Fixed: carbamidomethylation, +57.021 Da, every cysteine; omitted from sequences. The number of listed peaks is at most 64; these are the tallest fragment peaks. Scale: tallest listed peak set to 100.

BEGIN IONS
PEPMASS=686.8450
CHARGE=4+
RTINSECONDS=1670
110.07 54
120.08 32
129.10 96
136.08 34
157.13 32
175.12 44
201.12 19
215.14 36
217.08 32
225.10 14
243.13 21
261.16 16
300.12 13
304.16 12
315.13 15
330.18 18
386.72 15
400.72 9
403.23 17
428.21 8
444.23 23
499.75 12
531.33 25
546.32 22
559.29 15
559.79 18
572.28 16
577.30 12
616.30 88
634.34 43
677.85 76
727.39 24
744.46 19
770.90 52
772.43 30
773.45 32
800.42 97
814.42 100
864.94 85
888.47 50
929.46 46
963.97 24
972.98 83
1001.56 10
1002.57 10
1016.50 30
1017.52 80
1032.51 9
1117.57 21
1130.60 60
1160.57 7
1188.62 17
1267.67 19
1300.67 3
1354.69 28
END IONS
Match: SLRGSDALSETSSVSHIEDLEKVER [99%]
Mods: none
Formula: C113H190N34O45
Matched intensity: 72%
Protein: Pyridoxal-dependent decarboxylase domain-containing protein 1 (PDXDC1, Q6P996)
Residues the ladder does not order: S1-L2, R3-D6, A7-L8, E18-D19, L20-E21
Peak labels:
* 110.07 = imm H
* 175.12 = y1
* 201.12 = b2
* 215.14 = internal IE-CO
* 217.08 = internal SE
* 225.10 = internal SH
* 243.13 = internal IE
* 304.16 = y2
* 400.72 = b8^2+
* 403.23 = y3
* 444.23 = b9^2+
* 499.75 = b10-H2O^2+
* 531.33 = y4
* 616.30 = b6
* 634.34 = y10^2+
* 677.85 = y11^2+
* 727.39 = y12^2+
* 770.90 = y13^2+
* 772.43 = a8
* 773.45 = y6
* 800.42 = b8
* 814.42 = y14^2+
* 864.94 = y15^2+
* 929.46 = y16^2+
* 963.97 = y17-H2O^2+
* 972.98 = y17^2+
* 1016.50 = b10
* 1017.52 = y8
* 1130.60 = y9
* 1267.67 = y10
* 1354.69 = y11

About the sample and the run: In terms of species, the sample is from Homo sapiens. Cleavage enzyme: trypsin. Fragmentation | HCD.